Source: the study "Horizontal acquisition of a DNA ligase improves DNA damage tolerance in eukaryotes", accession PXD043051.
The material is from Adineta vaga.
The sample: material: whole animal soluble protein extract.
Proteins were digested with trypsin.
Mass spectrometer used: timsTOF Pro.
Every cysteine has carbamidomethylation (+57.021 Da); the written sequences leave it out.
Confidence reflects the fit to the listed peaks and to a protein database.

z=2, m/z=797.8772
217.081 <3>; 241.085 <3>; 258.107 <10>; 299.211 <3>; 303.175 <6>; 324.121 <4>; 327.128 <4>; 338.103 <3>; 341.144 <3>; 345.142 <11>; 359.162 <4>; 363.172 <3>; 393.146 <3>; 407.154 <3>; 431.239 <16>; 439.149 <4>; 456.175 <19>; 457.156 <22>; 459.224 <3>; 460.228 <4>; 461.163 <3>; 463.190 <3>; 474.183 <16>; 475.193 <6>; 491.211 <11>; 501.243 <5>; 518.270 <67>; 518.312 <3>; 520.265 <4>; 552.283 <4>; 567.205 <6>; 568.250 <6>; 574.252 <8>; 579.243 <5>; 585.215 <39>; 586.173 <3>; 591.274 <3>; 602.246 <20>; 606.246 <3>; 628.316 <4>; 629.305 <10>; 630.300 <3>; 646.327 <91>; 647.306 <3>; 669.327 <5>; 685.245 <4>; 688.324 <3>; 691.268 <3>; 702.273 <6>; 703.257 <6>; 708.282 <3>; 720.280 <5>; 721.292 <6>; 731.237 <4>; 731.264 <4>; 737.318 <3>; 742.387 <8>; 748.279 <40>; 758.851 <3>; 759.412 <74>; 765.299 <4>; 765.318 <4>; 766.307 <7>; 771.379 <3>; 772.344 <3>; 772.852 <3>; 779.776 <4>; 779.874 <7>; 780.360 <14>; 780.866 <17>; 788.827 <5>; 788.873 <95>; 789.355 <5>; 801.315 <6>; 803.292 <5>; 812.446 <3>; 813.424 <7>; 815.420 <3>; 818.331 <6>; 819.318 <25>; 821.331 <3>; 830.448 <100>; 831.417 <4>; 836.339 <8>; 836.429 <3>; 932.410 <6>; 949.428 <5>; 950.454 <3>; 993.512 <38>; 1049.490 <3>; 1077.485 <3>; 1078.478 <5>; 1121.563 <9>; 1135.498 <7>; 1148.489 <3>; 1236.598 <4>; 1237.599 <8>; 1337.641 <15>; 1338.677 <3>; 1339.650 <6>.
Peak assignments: no assignments
Interpretation: unassigned
Measured neutral mass: 1593.740 Da